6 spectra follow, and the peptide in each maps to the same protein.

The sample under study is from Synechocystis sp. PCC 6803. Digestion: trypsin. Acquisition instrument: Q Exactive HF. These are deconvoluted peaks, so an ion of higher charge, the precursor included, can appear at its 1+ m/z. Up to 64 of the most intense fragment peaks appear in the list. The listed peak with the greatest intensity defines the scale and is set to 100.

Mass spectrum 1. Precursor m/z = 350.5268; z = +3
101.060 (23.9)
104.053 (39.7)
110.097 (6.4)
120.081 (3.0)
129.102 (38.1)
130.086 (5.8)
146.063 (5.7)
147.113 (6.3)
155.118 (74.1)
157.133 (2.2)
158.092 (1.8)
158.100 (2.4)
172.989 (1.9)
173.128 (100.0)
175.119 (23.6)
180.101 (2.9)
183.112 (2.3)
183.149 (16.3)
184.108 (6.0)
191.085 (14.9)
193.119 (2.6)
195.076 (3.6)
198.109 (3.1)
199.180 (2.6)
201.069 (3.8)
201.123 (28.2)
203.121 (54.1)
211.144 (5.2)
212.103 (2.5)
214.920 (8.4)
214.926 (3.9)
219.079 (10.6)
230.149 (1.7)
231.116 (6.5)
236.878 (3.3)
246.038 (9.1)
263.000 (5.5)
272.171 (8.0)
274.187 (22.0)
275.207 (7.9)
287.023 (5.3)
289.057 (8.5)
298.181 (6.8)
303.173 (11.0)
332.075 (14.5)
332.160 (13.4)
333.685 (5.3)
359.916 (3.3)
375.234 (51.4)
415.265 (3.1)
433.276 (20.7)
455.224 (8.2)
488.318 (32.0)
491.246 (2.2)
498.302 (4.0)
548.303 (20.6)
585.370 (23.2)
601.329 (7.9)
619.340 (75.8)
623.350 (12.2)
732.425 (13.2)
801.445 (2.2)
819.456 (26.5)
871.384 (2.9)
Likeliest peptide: VMSLADGTKK (confidence 0.99)
Fragment assignments: [(619.340, "y6"), (203.121, "a2"), (104.053, "immonium M"), (129.102, "y1-H2O"), (819.456, "y8"), (433.276, "y4"), (548.303, "y5"), (332.160, "int(MSL)"), (732.425, "y7"), (601.329, "y6-H2O"), (275.207, "y2"), (231.116, "b2"), (147.113, "y1"), (130.086, "y1-NH3"), (415.265, "y4-H2O"), (801.445, "y8-H2O")]

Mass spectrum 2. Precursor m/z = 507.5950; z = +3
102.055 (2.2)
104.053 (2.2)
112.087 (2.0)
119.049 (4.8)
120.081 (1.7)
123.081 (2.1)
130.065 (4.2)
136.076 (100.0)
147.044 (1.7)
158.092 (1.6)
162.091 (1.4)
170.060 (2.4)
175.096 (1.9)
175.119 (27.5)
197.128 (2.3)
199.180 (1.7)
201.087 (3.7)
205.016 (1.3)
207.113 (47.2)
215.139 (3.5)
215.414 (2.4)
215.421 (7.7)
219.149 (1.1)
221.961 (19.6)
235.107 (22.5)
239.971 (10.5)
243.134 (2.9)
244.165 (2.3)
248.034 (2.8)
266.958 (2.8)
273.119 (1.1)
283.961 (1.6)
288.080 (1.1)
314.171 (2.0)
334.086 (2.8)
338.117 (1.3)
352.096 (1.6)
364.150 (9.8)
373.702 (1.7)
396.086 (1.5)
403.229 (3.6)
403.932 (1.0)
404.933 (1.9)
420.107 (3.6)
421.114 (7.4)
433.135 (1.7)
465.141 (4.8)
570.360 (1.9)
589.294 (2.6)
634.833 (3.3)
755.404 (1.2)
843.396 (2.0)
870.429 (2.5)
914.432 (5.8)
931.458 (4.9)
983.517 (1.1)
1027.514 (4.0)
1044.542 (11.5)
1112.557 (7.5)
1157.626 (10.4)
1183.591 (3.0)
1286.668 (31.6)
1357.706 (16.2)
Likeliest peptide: YAEILADRGELDR (confidence 0.99)
Fragment assignments: [(136.076, "immonium Y"), (207.113, "a2"), (1286.668, "y11"), (175.119, "y1"), (235.107, "b2"), (1357.706, "y12"), (1044.542, "y9"), (1157.626, "y10"), (364.150, "b3"), (914.432, "y8-NH3"), (931.458, "y8"), (1027.514, "y9-NH3"), (201.087, "int(AE)"), (403.229, "y3"), (215.139, "int(EI-CO)"), (634.833, "y11-H2O 2+"), (243.134, "int(EI)"), (589.294, "y5"), (102.055, "immonium E"), (843.396, "y7-NH3"), (314.171, "int(AEI)"), (112.087, "immonium R-NH3"), (158.092, "y1-NH3"), (273.119, "y2-NH3")]

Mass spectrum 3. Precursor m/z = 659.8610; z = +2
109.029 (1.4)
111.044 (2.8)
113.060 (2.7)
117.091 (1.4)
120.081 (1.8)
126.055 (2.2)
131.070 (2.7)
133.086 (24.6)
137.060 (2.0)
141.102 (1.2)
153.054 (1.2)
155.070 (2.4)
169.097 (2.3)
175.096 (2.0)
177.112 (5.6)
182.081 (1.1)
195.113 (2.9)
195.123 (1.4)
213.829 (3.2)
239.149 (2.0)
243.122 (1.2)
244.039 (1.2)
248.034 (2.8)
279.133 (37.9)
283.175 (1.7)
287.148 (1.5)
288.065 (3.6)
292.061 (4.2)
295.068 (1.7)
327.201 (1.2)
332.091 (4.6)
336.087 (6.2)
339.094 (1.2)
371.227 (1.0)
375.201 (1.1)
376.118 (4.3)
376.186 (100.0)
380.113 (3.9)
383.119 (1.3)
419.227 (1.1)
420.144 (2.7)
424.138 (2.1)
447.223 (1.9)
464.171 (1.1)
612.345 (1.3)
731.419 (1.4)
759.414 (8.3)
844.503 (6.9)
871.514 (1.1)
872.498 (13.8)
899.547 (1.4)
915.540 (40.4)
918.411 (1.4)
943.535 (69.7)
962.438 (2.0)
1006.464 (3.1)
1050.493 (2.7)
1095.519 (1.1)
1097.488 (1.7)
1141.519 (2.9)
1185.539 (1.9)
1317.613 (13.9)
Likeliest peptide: VRDALGFLAPPY (confidence 0.99)
Fragment assignments: [(376.186, "y3"), (943.535, "b9"), (915.540, "a9"), (279.133, "y2"), (872.498, "b8"), (759.414, "b7"), (844.503, "a8"), (195.113, "int(PP)"), (169.097, "int(AP)"), (239.149, "b2-NH3"), (447.223, "y4"), (120.081, "immonium F"), (731.419, "a7"), (612.345, "b6"), (141.102, "int(AP-CO)"), (182.081, "y1")]

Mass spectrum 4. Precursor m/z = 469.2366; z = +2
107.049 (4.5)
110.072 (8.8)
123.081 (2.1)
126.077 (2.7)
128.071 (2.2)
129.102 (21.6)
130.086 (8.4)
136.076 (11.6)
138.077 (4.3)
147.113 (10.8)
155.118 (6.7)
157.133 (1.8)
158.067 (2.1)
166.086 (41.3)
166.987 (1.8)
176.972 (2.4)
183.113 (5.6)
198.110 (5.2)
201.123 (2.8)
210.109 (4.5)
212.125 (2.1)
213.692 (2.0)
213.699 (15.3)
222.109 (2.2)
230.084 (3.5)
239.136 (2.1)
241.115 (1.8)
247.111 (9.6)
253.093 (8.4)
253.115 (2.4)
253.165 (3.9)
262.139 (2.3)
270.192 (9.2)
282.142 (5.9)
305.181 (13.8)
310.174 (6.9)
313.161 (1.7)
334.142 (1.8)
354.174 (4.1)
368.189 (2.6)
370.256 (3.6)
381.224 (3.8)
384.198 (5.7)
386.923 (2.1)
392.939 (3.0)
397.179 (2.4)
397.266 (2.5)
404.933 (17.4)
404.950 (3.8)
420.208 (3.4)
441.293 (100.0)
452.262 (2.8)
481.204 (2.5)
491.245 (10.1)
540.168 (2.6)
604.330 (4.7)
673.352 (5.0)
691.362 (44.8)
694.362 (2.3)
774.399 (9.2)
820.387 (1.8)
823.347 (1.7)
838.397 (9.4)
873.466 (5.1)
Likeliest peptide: VM(+15.99)SLADGTK (confidence 0.99)
Fragment assignments: [(691.362, "y7"), (129.102, "y1-H2O"), (305.181, "y3"), (147.113, "y1"), (491.245, "y5"), (247.111, "b2"), (838.397, "y8"), (774.399, "y8-CH4SO"), (130.086, "y1-NH3"), (183.113, "b2-CH4SO"), (673.352, "y7-H2O"), (604.330, "y6"), (420.208, "y4"), (334.142, "b3"), (820.387, "y8-H2O")]

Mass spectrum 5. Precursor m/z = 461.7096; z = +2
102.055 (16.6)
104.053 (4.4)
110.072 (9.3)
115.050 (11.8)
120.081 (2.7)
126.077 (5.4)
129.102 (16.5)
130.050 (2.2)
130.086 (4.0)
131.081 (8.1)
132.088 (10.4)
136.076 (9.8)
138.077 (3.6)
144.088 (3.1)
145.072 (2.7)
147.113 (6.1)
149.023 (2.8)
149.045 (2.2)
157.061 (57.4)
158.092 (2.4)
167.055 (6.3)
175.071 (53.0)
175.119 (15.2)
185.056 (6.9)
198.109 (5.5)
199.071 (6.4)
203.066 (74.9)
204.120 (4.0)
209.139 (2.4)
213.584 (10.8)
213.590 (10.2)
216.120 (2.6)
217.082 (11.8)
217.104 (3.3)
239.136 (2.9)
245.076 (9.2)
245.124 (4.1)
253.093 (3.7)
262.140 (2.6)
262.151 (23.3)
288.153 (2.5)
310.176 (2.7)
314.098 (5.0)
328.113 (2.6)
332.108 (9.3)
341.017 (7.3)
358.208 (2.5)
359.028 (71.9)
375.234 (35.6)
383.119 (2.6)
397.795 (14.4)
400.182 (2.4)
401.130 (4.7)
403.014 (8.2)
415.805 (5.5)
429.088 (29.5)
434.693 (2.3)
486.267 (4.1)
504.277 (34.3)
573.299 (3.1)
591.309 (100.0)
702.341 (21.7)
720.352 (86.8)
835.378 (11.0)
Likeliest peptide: SDESELSR (confidence 0.99)
Fragment assignments: [(591.309, "y5"), (720.352, "y6"), (203.066, "b2"), (175.071, "a2"), (375.234, "y3"), (504.277, "y4"), (262.151, "y2"), (702.341, "y6-H2O"), (102.055, "immonium E"), (175.119, "y1"), (217.082, "int(ES)"), (835.378, "y7"), (332.108, "b3"), (245.076, "int(DE)"), (185.056, "b2-H2O"), (199.071, "int(ES-H2O)"), (314.098, "b3-H2O"), (401.130, "b4-H2O"), (245.124, "y2-NH3"), (486.267, "y4-H2O"), (573.299, "y5-H2O"), (358.208, "y3-NH3"), (158.092, "y1-NH3")]

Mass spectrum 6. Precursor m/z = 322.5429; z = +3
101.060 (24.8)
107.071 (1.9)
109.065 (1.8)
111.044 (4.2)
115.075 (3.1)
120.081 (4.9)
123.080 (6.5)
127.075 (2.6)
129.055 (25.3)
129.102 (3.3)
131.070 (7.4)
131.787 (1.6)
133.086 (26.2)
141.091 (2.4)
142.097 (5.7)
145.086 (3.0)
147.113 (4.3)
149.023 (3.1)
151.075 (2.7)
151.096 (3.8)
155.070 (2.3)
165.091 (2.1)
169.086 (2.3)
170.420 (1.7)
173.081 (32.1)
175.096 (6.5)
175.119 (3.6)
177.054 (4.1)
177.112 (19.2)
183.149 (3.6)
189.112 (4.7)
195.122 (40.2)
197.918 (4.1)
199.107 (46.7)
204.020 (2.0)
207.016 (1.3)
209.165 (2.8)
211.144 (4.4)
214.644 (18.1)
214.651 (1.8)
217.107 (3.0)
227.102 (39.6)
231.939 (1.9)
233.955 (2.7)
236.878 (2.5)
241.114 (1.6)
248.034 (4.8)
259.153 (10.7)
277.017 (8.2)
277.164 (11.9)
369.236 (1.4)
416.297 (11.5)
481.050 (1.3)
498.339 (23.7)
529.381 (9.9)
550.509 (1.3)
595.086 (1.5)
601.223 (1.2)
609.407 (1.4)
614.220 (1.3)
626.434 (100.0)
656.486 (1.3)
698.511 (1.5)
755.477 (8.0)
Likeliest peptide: LPEPLIRK (confidence 0.99)
Fragment assignments: [(626.434, "y5"), (416.297, "y3"), (529.381, "y4"), (755.477, "y6"), (211.144, "b2"), (147.113, "y1"), (183.149, "a2"), (129.102, "y1-H2O"), (369.236, "y6-H2O 2+"), (609.407, "y5-NH3")]

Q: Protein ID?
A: Tryptophan--tRNA ligase (trpS, P73655).

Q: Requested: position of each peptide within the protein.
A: LPEPLIRK (178-185), VMSLADGTK (190-198), VMSLADGTKK (190-199), SDESELSR (203-210), YAEILADRGELDR (294-306), VRDALGFLAPPY (326-337).

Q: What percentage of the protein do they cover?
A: Together they cover 51 out of 337 residues (15%).